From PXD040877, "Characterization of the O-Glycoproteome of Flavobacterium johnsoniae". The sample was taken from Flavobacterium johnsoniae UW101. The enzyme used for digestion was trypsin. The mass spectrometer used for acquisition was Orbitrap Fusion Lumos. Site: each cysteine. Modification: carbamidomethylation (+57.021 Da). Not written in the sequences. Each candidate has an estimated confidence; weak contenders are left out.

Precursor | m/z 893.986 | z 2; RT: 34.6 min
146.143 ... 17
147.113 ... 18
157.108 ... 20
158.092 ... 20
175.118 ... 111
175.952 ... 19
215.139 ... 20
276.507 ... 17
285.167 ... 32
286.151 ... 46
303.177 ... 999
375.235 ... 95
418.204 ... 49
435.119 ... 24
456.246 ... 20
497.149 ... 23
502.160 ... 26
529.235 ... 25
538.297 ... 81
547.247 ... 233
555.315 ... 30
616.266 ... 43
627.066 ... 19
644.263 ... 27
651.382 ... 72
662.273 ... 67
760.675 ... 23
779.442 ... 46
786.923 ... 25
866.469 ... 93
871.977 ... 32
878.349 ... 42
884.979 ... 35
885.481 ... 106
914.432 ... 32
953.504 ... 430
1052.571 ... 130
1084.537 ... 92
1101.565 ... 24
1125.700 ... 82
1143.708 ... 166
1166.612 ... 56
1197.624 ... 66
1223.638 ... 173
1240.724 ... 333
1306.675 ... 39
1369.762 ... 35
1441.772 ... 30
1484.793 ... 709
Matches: {"ITTGTVLGIIRN(+0.98)EDQR": "90%"}
Modified residues: deamidation on N12 | Calculated mass: 1785.9585 Da | Bond coverage: 7 of 15 | From protein: Secretion system C-terminal sorting domain-containing protein (Fjoh_2150, A5FHZ4) | Position in protein: 36-51 | Organism: Flavobacterium johnsoniae | Neutral mass: 1785.957 Da | Stretches of unproven order: I1-T2, T3-L7, G8-R11
Ion assignments: y(1)-H2O 157.11, y(1)-NH3 158.09, y(1) 175.12, b(2) 215.14, y(2)-H2O 285.17, y(2)-NH3 286.15, y(2) 303.18, y(3) 418.20, b(5)-H2O 456.25, y(4)-H2O 529.24, y(4) 547.25, b(6)-H2O 555.32, y(5)-H2O 644.26, y(5) 662.27, y(14)^2 786.92, parent-H2O^2 884.98, parent-NH3^2 885.48, y(7)-NH3 914.43, y(9)-NH3 1084.54, y(9) 1101.57, b(11) 1125.70, y(10)-NH3 1197.62, b(12) 1240.72, b(13) 1369.76, b(14) 1484.79